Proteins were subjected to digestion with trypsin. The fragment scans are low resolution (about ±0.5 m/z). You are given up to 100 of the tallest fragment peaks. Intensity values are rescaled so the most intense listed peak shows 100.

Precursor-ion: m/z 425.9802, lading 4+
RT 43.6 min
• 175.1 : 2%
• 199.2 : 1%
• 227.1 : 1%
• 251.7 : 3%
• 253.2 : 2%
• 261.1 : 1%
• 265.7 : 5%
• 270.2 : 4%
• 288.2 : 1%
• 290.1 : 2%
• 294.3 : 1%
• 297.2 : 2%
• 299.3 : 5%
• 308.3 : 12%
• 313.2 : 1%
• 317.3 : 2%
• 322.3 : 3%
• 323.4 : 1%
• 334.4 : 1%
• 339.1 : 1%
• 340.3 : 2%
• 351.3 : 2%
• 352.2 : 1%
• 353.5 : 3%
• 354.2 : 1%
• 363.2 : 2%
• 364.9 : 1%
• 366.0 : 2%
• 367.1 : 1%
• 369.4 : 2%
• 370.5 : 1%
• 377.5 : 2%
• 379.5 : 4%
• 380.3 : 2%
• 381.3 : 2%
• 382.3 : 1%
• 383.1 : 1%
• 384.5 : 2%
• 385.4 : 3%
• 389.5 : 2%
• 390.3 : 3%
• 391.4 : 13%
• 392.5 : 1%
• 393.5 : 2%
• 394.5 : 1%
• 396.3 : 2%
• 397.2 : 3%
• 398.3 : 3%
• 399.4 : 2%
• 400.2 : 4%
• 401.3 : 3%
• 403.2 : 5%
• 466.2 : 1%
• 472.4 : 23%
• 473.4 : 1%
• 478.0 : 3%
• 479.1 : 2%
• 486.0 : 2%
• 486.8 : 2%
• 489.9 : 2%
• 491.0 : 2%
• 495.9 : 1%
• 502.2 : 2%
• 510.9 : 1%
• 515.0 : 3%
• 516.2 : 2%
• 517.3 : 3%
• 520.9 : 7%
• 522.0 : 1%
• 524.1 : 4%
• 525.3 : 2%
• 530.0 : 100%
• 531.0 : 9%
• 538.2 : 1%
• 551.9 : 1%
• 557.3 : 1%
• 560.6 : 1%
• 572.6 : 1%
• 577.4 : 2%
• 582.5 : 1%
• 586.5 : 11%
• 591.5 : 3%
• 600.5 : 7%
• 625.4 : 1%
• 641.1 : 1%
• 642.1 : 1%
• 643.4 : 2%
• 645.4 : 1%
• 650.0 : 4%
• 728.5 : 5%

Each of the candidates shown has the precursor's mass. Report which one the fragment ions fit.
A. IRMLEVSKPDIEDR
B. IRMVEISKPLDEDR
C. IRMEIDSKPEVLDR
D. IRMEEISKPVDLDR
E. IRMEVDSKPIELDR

C (IRMEIDSKPEVLDR). Matching b and y ions: 14 for A, 10 for B, 23 for C, 12 for D and 15 for E.

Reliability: confident, 99%
Assignments:
y1: 175.1
b2: 270.2
y2: 290.1
y10 3+: 391.4
y3: 403.2
y8 2+: 472.4
y9 2+: 530.0
y10 2+: 586.5
b10 2+: 600.5
b5: 643.4
b11 2+: 650.0
y6: 728.5